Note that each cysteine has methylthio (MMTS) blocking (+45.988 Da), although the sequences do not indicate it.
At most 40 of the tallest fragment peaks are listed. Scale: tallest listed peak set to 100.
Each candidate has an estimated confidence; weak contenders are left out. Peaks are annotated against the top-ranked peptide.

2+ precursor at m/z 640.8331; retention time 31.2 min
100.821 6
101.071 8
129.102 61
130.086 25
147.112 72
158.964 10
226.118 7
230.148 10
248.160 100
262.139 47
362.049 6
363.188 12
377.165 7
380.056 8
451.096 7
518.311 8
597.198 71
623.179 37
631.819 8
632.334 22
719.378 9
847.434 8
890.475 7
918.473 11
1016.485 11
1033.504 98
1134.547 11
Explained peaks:
- y1 +K, 147.112
- y2 +T, 248.160
- y3 +D, 363.188
- b4, 518.311
- b6 +NS, 719.378
- b7 +Q, 847.434
- b8 +A, 918.473
- b9 +D, 1033.504
- b10 +T, 1134.547
- y1-H2O, 129.102
- y1-NH3, 130.086
- y2-H2O, 230.148
- b9-NH3, 1016.485
- a8, 890.475
- precursor-H2O^2, 631.819
- immonium Q, 101.071
Ranking:
#1 RVYVNSQADTK (confidence 0.99)
Mods: none | Molecular formula: C54H89N17O19 | Calculated monoisotopic mass: 1279.6521 Da | Intensity explained: 67% | Backbone bonds with an ion: 6 of 10 | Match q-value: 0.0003 | Observed mass: 1279.652 Da | Residues whose order the peaks leave open: R1-V4, N5-S6

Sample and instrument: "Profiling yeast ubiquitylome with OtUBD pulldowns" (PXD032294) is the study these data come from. Organism(s): Saccharomyces cerevisiae. The sample: material: whole cell lysate, affinity pulldown eluate; medium: YPD; time: mid-exponential phase. The digestion used trypsin. MS used: Q Exactive.